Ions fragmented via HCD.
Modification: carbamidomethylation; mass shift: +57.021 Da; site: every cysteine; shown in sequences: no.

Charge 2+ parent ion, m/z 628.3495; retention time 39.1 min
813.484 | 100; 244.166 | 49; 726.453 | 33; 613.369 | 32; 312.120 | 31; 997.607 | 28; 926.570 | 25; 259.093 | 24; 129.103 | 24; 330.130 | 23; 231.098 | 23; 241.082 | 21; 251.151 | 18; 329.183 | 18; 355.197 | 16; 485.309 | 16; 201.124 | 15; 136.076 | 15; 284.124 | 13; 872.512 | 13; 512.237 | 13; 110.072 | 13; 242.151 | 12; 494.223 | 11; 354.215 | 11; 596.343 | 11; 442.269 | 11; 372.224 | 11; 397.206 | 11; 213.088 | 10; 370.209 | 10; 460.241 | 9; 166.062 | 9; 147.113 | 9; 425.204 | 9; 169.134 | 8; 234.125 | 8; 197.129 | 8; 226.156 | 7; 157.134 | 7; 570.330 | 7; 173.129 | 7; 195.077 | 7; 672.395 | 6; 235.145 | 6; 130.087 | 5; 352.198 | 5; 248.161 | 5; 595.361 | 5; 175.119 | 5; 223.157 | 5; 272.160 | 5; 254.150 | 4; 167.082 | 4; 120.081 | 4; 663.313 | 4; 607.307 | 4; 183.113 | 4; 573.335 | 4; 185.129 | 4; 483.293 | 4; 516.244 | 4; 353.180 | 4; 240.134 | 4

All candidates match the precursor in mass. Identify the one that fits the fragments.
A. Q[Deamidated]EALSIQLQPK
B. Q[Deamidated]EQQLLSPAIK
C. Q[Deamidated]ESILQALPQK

Best fit: A

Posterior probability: 0.99
Fragment annotation: 813.484 y7, 244.166 y2, 726.453 y6, 613.369 y5, 312.120 b3-H2O, 997.607 y9, 926.570 y8, 259.093 b2, 129.103 y1-H2O, 330.130 b3, 231.098 a2, 241.082 b2-H2O, 329.183 internal SIQ, 355.197 y3-NH3, 485.309 y4, 201.124 internal LS, 512.237 b5-H2O, 242.151 internal IQ, 354.215 y3-H2O, 596.343 y5-NH3, 442.269 internal LSIQ, 372.224 y3, 370.209 internal QLQ, 147.113 y1, 425.204 b4-H2O, 226.156 y2-H2O, 157.134 internal AL-CO, 173.129 internal LS-CO, 130.087 y1-NH3, 272.160 internal ALS, 254.150 internal ALS-H2O, 183.113 internal LS-H2O, 185.129 internal AL, 483.293 internal IQLQ